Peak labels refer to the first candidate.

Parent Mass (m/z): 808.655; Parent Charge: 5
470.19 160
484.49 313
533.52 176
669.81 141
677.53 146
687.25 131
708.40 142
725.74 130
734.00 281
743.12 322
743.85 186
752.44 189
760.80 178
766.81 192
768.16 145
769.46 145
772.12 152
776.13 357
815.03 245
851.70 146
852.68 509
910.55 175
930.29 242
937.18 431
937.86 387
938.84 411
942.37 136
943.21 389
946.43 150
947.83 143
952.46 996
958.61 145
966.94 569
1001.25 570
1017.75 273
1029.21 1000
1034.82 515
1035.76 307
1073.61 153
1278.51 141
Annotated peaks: 533.52 [y5]; 769.46 [y7]; 937.86 [y9]; 743.12 [y14 2+]; 669.81 [y19 3+]; 484.49 [b4]; 760.80 [b13 2+]; 966.94 [b17 2+]; 1001.25 [b27 3+]; 1034.82 [b28 3+]
ID: LRVDPVNFKLLSHSLLVTLASHLPSDFTPAVHASLDK with an M+1 precursor - 0.45; else LRVDPVN[Deamidated]FKLLSHSLLVTLASHLPSDFTPAVHASLDK - 0.25; else LR[Deamidated]VDPVNFKLLSHSLLVTLASHLPSDFTPAVHASLDK - 0.05

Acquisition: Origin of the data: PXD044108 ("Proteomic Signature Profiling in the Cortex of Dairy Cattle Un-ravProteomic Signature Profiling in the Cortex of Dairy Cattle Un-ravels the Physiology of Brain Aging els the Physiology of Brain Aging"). Organism: Bos taurus. Sample conditions: material: brain cortex; health: healthy; treatment: aged (16-24 years). Proteins were digested with trypsin. Instrument: LTQ Orbitrap, CID. The fragment scans are low resolution (about ±0.5 m/z).